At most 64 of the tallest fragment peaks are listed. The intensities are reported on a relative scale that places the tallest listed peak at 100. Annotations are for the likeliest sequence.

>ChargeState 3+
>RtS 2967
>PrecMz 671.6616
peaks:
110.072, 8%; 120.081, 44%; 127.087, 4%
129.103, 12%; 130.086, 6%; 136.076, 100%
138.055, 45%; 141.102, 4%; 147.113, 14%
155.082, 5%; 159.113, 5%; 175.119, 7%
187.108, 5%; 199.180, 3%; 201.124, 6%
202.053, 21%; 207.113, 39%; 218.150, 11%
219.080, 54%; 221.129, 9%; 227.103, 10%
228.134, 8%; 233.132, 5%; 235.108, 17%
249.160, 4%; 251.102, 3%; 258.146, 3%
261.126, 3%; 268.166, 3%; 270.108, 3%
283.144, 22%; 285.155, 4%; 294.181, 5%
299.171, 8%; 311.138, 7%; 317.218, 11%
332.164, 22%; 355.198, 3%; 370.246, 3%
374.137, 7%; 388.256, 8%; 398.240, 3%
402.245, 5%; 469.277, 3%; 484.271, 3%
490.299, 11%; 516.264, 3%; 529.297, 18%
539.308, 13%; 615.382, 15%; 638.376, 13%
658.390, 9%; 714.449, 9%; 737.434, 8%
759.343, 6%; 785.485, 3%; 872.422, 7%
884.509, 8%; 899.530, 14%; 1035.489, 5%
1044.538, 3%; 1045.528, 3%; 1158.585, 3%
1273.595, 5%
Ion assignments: {"y1 +R": 175.119, "y3 +NI": 402.245, "y4 +H": 539.308, "y5 +V": 638.376, "y6 +V": 737.434, "y7 +F": 884.509, "y8 +C[Carbamidomethyl]": 1044.538, "y9 +N": 1158.585, "y10 +D": 1273.595, "b2 +AY": 235.108, "a2": 207.113, "int(ASV)": 258.146, "Imm-H": 110.072, "Imm-F": 120.081, "Imm-Y": 136.076}
Top hit: AYASVTFDNC[Carbamidomethyl]FVVHNIR
Confidence: confident, 99%
Molecular formula: C90H133N25O26S
Calculated mass: 2011.9574 Da
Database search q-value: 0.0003
Measured neutral mass: 2011.963 Da
Order not fixed by the main ion series: A1-Y2, A3-F7, N15-I16
Apparently also in the isolation window: AM[Oxidation]LLNAVGGIAVAK, charge 2, m/z 672.39; its peaks: y1 147.113, y2 218.150, b2 219.080, y3 317.218, b3 332.164, y4 388.256, y7 615.382, y8 714.449, y9 785.485, y10 899.530

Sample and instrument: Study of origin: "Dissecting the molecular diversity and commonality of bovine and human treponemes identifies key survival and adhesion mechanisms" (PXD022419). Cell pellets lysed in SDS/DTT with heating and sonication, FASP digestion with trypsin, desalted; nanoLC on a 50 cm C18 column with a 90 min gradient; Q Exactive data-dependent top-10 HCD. Conditions of this sample: organism: Treponema pedis; material: cell pellet. Protein cleavage by trypsin. Note that the instrument was Q Exactive.